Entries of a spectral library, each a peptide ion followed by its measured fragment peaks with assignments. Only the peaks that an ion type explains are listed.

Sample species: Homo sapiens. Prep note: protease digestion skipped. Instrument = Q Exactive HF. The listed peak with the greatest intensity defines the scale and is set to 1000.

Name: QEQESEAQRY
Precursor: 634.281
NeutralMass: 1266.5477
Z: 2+
peak_mz: [101.071,240.099,241.082,537.278,666.323,753.350,882.398,1010.459]
RelativeIntensity: [354,376,382,398,344,1000,462,631]
annotation: ["a1","b2-18","b2-17","y4","y5","y6","y7","y8"]
Posterior probability: 99%

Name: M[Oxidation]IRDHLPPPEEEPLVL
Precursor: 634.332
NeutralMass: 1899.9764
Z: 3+
peak_mz: [132.102,183.149,211.144,231.170,421.209,440.229,550.247,582.240,601.801,666.323,669.314,679.295,718.400,754.403,782.400,879.450,1460.683]
RelativeIntensity: [53,58,63,53,38,65,76,84,58,211,52,459,168,142,915,78,1000]
annotation: ["y1","internal LP-28","internal LP","y2","internal PPPE","b7^2","internal PPPEE","internal PPEEE","b10^2","b11^2","b5","internal PPPEEE","b6-64","a6","b6","b7","b12"]
Posterior probability: 98%

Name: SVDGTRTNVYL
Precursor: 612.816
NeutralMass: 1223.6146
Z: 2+
peak_mz: [86.097,132.102,136.076,159.113,187.108,295.165,831.397,902.471,923.498,930.465,1020.514,1038.523,1065.533,1093.523]
RelativeIntensity: [221,111,858,495,147,305,304,616,124,1000,23,555,33,118]
annotation: ["imm L/I","y1","imm Y","a2","b2","y2","b8","a9","y8","b9","y9-18","y9","a10","b10"]
Posterior probability: 99%

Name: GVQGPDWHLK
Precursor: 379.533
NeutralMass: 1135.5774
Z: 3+
peak_mz: [84.045,84.082,86.097,101.071,110.072,129.103,130.087,147.113,157.097,159.092,260.197,397.257,426.722,437.229,583.336,698.362,795.412]
RelativeIntensity: [100,184,539,137,100,1000,75,106,119,61,85,115,38,39,125,133,209]
annotation: ["imm Q-17","imm K-17","imm L/I","imm Q","imm H","a2","y1-17","y1","b2","imm W","y2","y3","y7^2","internal WHL","y4","y5","y6"]
Posterior probability: 99%

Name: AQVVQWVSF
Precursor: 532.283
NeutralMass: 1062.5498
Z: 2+
peak_mz: [101.072,120.081,159.092,166.087,183.077,187.108,199.145,200.104,228.135,235.108,253.119,258.161,286.156,287.149,299.172,315.146,327.203,352.187,370.246,373.187,381.214,398.240,414.215,509.272,513.283,526.301,684.385,695.350,712.379,811.447]
RelativeIntensity: [61,362,145,849,111,81,56,592,142,72,1000,200,110,42,397,91,154,24,35,47,23,159,202,26,97,107,42,81,220,52]
annotation: ["imm Q","imm F","imm W","y1","b2-17","internal VS","internal VV","b2","internal QV","y2-18","y2","internal WV-28","internal WV","internal QW-28","b3","internal QW","internal QVV","y3","a4","internal WVS","b4-17","b4","internal VQW","b5-17","internal VVQW","b5","a6","b6-17","b6","b7"]
Posterior probability: 99%